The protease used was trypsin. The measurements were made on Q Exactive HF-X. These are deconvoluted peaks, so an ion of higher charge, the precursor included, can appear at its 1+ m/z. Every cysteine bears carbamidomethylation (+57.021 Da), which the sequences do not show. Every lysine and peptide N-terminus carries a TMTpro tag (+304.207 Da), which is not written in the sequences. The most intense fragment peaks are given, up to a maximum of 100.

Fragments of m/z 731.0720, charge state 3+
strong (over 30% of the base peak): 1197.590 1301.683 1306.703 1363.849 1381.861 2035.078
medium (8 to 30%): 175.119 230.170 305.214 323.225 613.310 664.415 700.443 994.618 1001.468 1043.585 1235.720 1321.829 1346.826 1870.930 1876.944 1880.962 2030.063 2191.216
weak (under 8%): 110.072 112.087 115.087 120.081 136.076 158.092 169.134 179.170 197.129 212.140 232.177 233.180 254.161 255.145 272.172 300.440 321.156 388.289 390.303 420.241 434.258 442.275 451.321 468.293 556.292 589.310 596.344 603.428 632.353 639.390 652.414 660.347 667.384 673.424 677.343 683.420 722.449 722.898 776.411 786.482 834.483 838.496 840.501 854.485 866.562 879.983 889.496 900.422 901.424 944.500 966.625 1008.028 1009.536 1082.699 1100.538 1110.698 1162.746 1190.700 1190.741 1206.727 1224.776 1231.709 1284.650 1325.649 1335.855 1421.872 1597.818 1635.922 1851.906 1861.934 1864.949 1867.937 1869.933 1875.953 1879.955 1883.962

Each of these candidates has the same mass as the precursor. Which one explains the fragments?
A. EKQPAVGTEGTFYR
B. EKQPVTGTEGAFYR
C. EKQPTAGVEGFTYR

B
b and y ions matched to peaks: 7 for A, 13 for B and 7 for C.

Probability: 99%
Ion assignments:
| m/z | ion |
|---|---|
| 175.119 | y1+ |
| 556.292 | y4+ |
| 613.310 | y5+ |
| 900.422 | y8+ |
| 1001.468 | y9+ |
| 1100.538 | y10+ |
| 1197.590 | y11+ |
| 1325.649 | y12+ |
| 434.258 | b1+ |
| 866.562 | b2+ |
| 994.618 | b3+ |
| 1190.741 | b5+ |
| 1635.922 | b10+ |
| 158.092 | y1-NH3+ |
| 321.156 | y2-NH3+ |
| 966.625 | a3+ |
| 1162.746 | a5+ |
| 2191.216 | precursor+ |
| 112.087 | imm(R-NH3) |
| 120.081 | imm(F) |
| 136.076 | imm(Y) |
| 305.214 | intact tag |
| 901.424 | y8+ M+1 |